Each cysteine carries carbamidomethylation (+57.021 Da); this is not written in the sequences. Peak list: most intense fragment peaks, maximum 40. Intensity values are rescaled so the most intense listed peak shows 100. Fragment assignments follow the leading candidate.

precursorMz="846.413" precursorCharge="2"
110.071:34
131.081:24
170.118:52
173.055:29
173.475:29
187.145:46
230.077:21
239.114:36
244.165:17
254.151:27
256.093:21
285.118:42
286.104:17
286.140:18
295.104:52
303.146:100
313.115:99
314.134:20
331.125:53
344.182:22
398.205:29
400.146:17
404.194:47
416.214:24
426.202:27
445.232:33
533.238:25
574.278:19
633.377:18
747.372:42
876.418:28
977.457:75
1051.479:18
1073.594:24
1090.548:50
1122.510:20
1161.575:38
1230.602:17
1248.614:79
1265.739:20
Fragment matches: {"imm. H": 110.071, "b2": 173.055, "b3": 230.077, "TH internal": 239.114, "y2": 303.146, "b4-H2O": 313.115, "b4": 331.125, "EK[+86.0368] internal": 344.182, "y3": 404.194, "b5-H2O": 426.202, "TEK[+86.0368] internal": 445.232, "y4": 533.238, "TEK[+86.0368]E internal": 574.278, "y5": 747.372, "y6": 876.418, "y7": 977.457, "y8": 1090.548, "y9": 1161.575, "y10-H2O": 1230.602, "y10": 1248.614}
Peptide matches: {"GDGTISAITEK[+86.0368]ETHF": 0.90}
PTMs: hydroxyisobutyrylation on K11 | Elemental formula: C73H114N18O28 | Monoisotopic mass: 1690.8050 Da | Bonds covered: 12 of 14 | From protein: Sodium- and chloride-dependent GABA transporter 3 (Slc6a11, P31650) | Residues: 613-627 | Protein's organism: Mus musculus | Order not fixed by the main ion series: G1-D2, H14-F15

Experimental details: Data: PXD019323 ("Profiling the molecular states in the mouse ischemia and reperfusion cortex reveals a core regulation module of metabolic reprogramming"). Sampled organism(s): Mus musculus. The digesting enzyme was trypsin. Mass spectrometer: Q Exactive Plus. Fragmentation method: HCD.